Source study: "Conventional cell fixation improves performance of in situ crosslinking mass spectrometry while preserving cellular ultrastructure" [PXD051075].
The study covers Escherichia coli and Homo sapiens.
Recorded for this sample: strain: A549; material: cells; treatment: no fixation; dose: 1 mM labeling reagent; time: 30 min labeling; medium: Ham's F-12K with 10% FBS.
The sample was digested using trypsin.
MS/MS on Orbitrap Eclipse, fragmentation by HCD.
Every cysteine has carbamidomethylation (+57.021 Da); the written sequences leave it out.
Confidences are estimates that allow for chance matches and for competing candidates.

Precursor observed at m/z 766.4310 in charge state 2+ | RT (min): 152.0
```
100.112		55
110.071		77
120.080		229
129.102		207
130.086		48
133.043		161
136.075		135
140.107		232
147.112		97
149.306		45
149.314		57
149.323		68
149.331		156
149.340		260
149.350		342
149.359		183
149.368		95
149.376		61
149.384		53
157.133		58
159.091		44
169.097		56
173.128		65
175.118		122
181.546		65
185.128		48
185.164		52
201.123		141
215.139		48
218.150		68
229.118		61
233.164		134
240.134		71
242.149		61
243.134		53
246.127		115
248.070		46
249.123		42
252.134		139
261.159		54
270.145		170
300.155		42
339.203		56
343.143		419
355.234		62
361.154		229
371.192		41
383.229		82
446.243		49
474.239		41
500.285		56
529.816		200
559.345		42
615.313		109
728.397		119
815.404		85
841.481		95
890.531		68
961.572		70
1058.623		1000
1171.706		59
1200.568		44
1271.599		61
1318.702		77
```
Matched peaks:
ion	m/z
y1	147.112
y2	218.150
y5	559.345
y7	890.531
y8	961.572
y9	1058.623
y9^2	529.816
y10	1171.706
b2	201.123
b3	361.154
b4	474.239
y1-18	129.102
y1-17	130.086
b3-18	343.143
a2	173.128
a4	446.243
int. PAFK[+56.0262]	500.285
int. PAFK[+56.0262]D	615.313
int. PAFK[+56.0262]DL	728.397
F immonium	120.080
C(cam) immonium	133.043
Putative peptide: LSCLPAFK[+56.0262]DLIAK
Confidence in the match: fairly confident
Also possible: none close
Theoretical neutral mass: 1530.8480 Da
Share of listed intensity explained: 47%
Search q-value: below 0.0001
Species: Homo sapiens